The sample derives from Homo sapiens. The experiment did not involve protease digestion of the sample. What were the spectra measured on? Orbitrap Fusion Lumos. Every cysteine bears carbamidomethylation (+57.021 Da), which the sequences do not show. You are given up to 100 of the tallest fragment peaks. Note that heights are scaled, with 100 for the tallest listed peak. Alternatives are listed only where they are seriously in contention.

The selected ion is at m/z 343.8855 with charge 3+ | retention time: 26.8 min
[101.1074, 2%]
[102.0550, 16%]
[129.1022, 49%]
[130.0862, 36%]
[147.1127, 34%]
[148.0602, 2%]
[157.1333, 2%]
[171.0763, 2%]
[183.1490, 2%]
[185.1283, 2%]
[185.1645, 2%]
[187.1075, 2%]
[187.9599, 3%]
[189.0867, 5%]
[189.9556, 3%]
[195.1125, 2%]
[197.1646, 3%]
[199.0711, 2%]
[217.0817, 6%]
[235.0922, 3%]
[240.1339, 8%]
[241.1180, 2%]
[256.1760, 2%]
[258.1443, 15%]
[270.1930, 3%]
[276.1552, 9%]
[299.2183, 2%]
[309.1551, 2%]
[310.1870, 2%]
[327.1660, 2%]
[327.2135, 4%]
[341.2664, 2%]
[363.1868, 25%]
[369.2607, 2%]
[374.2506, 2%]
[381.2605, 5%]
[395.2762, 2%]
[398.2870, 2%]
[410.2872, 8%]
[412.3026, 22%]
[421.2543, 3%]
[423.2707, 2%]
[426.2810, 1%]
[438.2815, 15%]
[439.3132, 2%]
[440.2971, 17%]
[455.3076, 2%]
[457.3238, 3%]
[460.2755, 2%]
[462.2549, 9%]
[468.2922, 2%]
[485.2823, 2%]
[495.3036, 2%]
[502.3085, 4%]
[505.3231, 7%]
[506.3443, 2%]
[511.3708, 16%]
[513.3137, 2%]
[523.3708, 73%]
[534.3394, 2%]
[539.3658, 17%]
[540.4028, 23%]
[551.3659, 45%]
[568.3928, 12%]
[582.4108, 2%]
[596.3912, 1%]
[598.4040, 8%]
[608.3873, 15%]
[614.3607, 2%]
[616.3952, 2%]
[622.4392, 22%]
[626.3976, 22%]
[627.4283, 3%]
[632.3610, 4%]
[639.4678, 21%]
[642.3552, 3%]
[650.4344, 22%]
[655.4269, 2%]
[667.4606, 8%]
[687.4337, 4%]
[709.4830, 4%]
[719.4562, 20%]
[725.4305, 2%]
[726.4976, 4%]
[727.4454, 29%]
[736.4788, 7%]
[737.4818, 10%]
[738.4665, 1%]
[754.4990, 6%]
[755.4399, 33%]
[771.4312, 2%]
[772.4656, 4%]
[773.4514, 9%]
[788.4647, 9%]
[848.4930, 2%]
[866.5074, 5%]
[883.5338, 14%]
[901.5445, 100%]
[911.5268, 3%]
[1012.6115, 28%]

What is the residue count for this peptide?
9 residues long.

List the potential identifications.
#1 KLRGIVSEK (0.99)

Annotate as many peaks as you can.
mz,ion
101.1074,a1
102.0550,E immonium
129.1022,y1-H2O
130.0862,y1-NH3
147.1127,y1
258.1443,y2-H2O
276.1552,y2
327.2135,internal LRG
363.1868,y3
381.2605,b3-NH3
398.2870,b3
426.2810,internal RGIV
438.2815,b4-NH3
440.2971,internal LRGI
455.3076,b4
462.2549,y4
551.3659,b5-NH3
568.3928,b5
632.3610,y6
639.4678,a6
650.4344,b6-NH3
667.4606,b6
726.4976,a7
736.4788,b7-H2O
754.4990,b7
771.4312,y7-NH3
788.4647,y7
866.5074,b8-NH3
883.5338,b8
901.5445,y8

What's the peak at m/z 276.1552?
Peak at m/z 276.1552, assigned y2: the last 2 residues (EK), charge 1+.